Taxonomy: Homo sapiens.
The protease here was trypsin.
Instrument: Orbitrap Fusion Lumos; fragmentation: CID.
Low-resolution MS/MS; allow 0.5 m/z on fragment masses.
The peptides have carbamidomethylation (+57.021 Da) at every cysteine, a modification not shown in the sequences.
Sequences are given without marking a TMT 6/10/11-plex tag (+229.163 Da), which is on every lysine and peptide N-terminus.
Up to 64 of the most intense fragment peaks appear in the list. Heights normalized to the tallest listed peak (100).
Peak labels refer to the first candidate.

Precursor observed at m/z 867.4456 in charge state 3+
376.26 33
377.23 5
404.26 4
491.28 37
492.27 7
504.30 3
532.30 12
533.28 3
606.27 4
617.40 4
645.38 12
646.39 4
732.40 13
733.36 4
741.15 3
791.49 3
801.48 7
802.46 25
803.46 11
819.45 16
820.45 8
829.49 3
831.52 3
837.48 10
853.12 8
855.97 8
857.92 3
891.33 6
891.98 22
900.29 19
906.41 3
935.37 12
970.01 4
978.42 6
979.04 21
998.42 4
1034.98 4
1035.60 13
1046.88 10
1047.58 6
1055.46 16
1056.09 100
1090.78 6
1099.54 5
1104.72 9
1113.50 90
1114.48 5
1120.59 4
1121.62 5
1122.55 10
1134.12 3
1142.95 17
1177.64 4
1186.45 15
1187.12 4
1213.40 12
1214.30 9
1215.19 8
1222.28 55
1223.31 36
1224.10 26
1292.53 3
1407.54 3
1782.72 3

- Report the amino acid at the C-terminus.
  K = lysine.

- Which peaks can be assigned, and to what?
  1113.50 [b18^2], 491.28 [y2], 376.26 [y1], 802.46 [y5], 900.29 [b14^2], 1142.95 [y18^2], 1055.46 [b17^2], 819.45 [b6], 732.40 [b5], 532.30 [b3], 935.37 [y14^2], 645.38 [b4], 803.46 [y5 13C], 1046.88 [b17-18^2 or b17-17^2], 820.45 [b6 13C], 492.27 [y2 13C], 801.48 [b6-18], 978.42 [y15^2], 377.23 [y1 13C], 1099.54 [y17^2], 646.39 [b4 13C], 404.26 [b2], 1120.59 [b9], 606.27 [y3], 1034.98 [y16^2], 733.36 [b5 13C], 617.40 [a4], 504.30 [a3], 791.49 [a6], 741.15 [y10^2], 533.28 [b3 13C]

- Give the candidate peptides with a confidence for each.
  {"SSQLSSPGFCNTFRPVDDK": "99%"}

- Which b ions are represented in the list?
  b2, b3, b4, b5, b6, b9, b14, b17 and b18.

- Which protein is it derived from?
  PHD and RING finger domain-containing protein 1 (PHRF1, Q9P1Y6), residues 788 to 806.

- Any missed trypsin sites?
  None.

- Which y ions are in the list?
  y1, y2, y3, y5, y10, y14, y15, y16, y17 and y18.